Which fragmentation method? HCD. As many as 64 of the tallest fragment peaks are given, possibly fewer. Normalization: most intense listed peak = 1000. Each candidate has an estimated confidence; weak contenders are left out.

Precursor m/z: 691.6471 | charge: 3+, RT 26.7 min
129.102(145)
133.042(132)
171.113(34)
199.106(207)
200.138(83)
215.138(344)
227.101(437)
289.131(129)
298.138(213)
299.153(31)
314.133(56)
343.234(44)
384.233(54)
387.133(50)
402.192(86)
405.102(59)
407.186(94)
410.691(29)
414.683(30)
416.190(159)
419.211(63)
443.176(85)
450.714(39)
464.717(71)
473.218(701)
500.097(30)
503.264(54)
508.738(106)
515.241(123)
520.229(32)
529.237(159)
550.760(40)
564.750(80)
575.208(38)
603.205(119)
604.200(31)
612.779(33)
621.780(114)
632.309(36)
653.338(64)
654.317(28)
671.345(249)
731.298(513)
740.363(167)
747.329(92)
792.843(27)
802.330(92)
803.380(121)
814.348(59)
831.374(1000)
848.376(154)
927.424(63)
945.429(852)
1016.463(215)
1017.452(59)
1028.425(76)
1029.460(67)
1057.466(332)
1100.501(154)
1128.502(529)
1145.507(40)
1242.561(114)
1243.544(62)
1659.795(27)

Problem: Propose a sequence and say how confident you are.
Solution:
1. NLREGTC[Carbamidomethyl]PEAPTDEC[Carbamidomethyl]KPV (99%)

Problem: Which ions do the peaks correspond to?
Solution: 215.14 -> y2, 343.23 -> y3, 503.26 -> y4, 632.31 -> y5, 747.33 -> y6, 848.38 -> y7, 945.43 -> y8, 473.22 -> y8^2, 1016.46 -> y9, 508.74 -> y9^2, 1145.51 -> y10, 1242.56 -> y11, 621.78 -> y11^2, 384.23 -> b3, 671.35 -> b6, 831.37 -> b7, 416.19 -> b7^2, 464.72 -> b8^2, 1057.47 -> b9, 529.24 -> b9^2, 1128.50 -> b10, 564.75 -> b10^2, 927.42 -> y8-H2O, 612.78 -> y11-H2O^2, 653.34 -> b6-H2O, 654.32 -> b6-NH3, 814.35 -> b7-NH3, 407.19 -> b7-H2O^2, 520.23 -> b9-H2O^2, 200.14 -> a2, 803.38 -> a7, 1100.50 -> a10, 171.11 -> internal PT-CO, 199.11 -> internal PT, 227.10 -> internal PE, 289.13 -> internal C[Carbamidomethyl]K, 298.14 -> internal PEA, 314.13 -> internal PTD, 387.13 -> internal C[Carbamidomethyl]PE, 405.10 -> internal DEC[Carbamidomethyl], 443.18 -> internal PTDE, 603.21 -> internal PTDEC[Carbamidomethyl], 731.30 -> internal PTDEC[Carbamidomethyl]K, 133.04 -> C(cam) immonium

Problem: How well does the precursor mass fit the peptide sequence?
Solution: The theoretical value, m/z 691.6507, yields a relative error of -5.2 ppm.